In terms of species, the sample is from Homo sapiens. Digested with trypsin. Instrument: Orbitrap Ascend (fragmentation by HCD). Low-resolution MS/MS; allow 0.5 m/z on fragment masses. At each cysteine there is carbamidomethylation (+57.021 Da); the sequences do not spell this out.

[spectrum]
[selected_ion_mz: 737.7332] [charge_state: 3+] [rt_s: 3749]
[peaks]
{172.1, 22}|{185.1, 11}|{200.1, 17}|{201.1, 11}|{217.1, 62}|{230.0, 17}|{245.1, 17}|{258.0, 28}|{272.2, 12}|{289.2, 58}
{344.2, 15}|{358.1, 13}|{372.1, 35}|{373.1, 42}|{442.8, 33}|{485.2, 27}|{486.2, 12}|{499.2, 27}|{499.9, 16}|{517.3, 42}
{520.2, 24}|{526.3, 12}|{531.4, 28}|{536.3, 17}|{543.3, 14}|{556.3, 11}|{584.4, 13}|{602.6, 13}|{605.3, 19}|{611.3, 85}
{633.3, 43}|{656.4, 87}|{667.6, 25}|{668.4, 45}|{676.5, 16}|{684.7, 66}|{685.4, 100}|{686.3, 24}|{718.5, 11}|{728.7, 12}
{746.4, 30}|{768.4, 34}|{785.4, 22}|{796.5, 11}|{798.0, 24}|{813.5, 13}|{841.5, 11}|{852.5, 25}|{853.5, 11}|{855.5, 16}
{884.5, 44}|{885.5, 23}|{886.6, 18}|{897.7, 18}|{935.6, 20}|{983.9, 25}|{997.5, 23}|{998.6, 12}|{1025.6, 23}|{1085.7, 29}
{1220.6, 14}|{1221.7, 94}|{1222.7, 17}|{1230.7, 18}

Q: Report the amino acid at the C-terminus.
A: It is lysine (K).

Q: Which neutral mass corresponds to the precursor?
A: 2210.178 Da, the result of (m/z minus 1.00728) times 3.

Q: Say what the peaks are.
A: 531.4 y4; 668.4 y5 +H; 796.5 y6 +Q; 897.7 y7 +T; 1025.6 y8 +Q; 1221.7 y10 +PV; 611.3 y10^2; 798.0 y13^2 +FLI; 855.5 y14^2 +D; 935.6 y15^2 +C; 656.4 y16^3 +P; 245.1 b2 +MI; 746.4 b6-18; 217.1 a2; 1222.7 y10 13C

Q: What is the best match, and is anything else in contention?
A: MIPCDFLIPVQTQHPIR(+10.01)K(+8.01) (high, 99%)

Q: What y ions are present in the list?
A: y4, y5, y6, y7, y8, y10, y13, y14, y15 and y16.

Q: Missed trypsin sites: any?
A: Missed sites: 0.